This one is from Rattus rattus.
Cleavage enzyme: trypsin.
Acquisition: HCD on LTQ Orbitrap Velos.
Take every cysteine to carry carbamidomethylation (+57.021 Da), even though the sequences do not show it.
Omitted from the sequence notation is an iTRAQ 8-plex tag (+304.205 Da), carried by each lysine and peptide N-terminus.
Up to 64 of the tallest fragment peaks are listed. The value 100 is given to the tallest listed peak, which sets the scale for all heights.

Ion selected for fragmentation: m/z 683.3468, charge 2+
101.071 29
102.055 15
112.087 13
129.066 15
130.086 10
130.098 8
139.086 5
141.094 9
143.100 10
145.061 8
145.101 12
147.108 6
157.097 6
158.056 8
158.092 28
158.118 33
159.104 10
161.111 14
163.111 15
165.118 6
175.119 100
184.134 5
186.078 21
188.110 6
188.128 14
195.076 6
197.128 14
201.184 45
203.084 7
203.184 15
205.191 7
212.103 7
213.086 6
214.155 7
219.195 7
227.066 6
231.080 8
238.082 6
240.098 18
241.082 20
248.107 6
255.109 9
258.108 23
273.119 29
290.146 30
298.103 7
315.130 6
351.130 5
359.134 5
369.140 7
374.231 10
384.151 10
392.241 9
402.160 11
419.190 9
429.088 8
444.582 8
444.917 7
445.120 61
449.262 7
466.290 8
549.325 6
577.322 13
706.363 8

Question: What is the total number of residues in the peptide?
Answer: 9 residues long.

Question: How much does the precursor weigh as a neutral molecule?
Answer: 1364.679 Da, from (m/z − 1.00728) × 2.

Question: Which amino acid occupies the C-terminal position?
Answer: Arginine, symbol R.

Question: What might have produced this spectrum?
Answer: SGQEQIEDR [0.99]

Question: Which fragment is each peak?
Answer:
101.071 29 Q immonium
102.055 15 E immonium
112.087 13 R-17 immonium
129.066 15 unknown
130.086 10 unknown
130.098 8 unknown
139.086 5 unknown
141.094 9 unknown
143.100 10 unknown
145.061 8 unknown
145.101 12 unknown
147.108 6 unknown
157.097 6 unknown
158.056 8 unknown
158.092 28 y1-17
158.118 33 unknown
159.104 10 unknown
161.111 14 unknown
163.111 15 unknown
165.118 6 unknown
175.119 100 y1
184.134 5 unknown
186.078 21 unknown
188.110 6 unknown
188.128 14 unknown
195.076 6 unknown
197.128 14 unknown
201.184 45 unknown
203.084 7 unknown
203.184 15 unknown
205.191 7 unknown
212.103 7 unknown
213.086 6 unknown
214.155 7 unknown
219.195 7 unknown
227.066 6 unknown
231.080 8 unknown
238.082 6 unknown
240.098 18 unknown
241.082 20 unknown
248.107 6 unknown
255.109 9 unknown
258.108 23 unknown
273.119 29 y2-17
290.146 30 y2
298.103 7 unknown
315.130 6 int(GQE)
351.130 5 unknown
359.134 5 unknown
369.140 7 unknown
374.231 10 unknown
384.151 10 unknown
392.241 9 b1
402.160 11 y3-17
419.190 9 y3
429.088 8 unknown
444.582 8 unknown
444.917 7 unknown
445.120 61 unknown
449.262 7 b2
466.290 8 unknown
549.325 6 a3
577.322 13 b3
706.363 8 b4

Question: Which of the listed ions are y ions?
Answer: y1, y2 and y3.